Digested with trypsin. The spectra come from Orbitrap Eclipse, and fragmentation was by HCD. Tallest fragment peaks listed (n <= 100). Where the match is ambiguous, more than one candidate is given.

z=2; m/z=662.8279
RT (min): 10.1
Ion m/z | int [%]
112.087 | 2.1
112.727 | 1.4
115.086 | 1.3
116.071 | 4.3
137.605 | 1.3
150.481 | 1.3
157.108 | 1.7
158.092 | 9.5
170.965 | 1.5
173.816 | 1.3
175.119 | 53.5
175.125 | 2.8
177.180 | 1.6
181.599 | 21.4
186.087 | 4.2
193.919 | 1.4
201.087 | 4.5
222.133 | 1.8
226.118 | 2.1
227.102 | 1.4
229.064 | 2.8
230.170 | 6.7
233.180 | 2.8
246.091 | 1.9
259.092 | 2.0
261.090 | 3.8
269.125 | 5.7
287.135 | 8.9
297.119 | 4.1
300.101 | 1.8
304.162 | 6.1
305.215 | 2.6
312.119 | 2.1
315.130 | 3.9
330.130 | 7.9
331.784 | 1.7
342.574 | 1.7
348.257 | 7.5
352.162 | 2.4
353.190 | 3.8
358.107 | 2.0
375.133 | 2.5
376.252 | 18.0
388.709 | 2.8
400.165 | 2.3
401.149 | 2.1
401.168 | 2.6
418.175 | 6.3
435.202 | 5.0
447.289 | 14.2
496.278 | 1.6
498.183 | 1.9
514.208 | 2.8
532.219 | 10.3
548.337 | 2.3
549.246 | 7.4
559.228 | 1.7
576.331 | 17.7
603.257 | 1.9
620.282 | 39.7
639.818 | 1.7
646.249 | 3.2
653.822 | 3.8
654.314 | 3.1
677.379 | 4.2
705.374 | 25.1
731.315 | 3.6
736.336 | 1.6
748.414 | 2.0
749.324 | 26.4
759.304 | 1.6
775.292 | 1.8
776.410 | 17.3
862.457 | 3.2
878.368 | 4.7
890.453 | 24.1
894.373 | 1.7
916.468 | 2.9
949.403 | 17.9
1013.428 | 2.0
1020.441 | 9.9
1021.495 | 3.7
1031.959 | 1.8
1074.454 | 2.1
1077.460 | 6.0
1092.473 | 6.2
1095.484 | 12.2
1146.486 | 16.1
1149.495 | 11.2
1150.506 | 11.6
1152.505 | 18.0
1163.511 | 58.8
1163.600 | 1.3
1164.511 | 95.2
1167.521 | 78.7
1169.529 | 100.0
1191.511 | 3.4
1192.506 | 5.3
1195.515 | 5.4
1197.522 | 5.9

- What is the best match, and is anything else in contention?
  1) [+304.2071]-AAEEANMER 99%

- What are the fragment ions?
  m/z 112.09: immonium R-NH3
m/z 157.11: y1-H2O
m/z 158.09: y1-NH3
m/z 175.12: y1
m/z 287.14: y2-NH3
m/z 297.12: EAN-H2O internal
m/z 304.16: y2
m/z 305.22: cleaved tag
m/z 312.12: AEE-H2O internal
m/z 315.13: EAN internal
m/z 330.13: AEE internal
m/z 348.26: a1
m/z 375.13: NME internal
m/z 376.25: b1
m/z 401.17: AEEA internal
m/z 418.18: y3-NH3
m/z 435.20: y3
m/z 447.29: b2
m/z 532.22: y4-NH3
m/z 548.34: a3
m/z 549.25: y4
m/z 576.33: b3
m/z 603.26: y5-NH3
m/z 620.28: y5
m/z 653.82: precursor-H2O++
m/z 654.31: precursor-NH3++
m/z 677.38: a4
m/z 705.37: b4
m/z 731.32: y6-H2O
m/z 748.41: a5
m/z 749.32: y6
m/z 776.41: b5
m/z 862.46: a6
m/z 878.37: y7
m/z 890.45: b6
m/z 949.40: y8
m/z 1021.50: b7

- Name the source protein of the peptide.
  LIM domain and actin-binding protein 1 (Lima1, Q9ERG0), residues 44 to 52.